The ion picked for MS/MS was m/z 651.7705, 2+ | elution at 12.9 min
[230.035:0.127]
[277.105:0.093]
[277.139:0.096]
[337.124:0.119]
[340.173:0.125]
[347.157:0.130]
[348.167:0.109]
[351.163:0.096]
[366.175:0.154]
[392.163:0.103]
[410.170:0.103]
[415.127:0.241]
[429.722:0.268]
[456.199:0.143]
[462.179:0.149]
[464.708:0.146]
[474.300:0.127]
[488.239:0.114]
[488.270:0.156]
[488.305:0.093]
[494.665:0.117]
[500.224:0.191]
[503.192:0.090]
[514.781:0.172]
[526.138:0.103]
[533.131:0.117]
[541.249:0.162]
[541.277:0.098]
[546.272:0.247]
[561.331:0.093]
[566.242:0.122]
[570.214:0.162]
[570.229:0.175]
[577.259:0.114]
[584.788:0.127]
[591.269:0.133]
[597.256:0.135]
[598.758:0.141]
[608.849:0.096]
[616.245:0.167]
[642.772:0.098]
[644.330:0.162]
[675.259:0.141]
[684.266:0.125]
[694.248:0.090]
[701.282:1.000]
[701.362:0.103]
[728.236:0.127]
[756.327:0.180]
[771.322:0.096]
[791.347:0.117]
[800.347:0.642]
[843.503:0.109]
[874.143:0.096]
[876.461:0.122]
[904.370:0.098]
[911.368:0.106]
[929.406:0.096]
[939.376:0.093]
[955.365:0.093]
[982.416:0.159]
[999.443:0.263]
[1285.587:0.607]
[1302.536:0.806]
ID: DGMAQVC(+57.02)GHDGR (fairly confident, 90%)
Formula: C49H79N19O19S2; Mass error: +1.8 ppm; Matched intensity: 32%; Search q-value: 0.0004; Order not fixed by the main ion series: D1-M3, G8-R12
Ion assignments: 392.163 [y7-17(2+)] | 464.708 [y8(2+)] | 500.224 [y9(2+)] | 503.192 [b5] | 541.249 [y5] | 701.282 [y6] | 800.347 [y7] | 982.416 [y9-17] | 999.443 [y9] | 1302.536 [prec]

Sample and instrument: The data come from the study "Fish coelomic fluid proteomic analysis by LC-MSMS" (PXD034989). The study characterises the proteome of rainbow trout coelomic fluid and looks for proteins that explain why salmonid eggs stay viable after ovulation. Coelomic fluid from three salmonid species was compared with ovarian fluid from non-salmonid fishes. Rainbow trout coelomic fluid was also fractionated by gel filtration and anion exchange, and the fractions that preserved egg viability were analysed. Digestion enzyme: trypsin. Run on timsTOF Pro.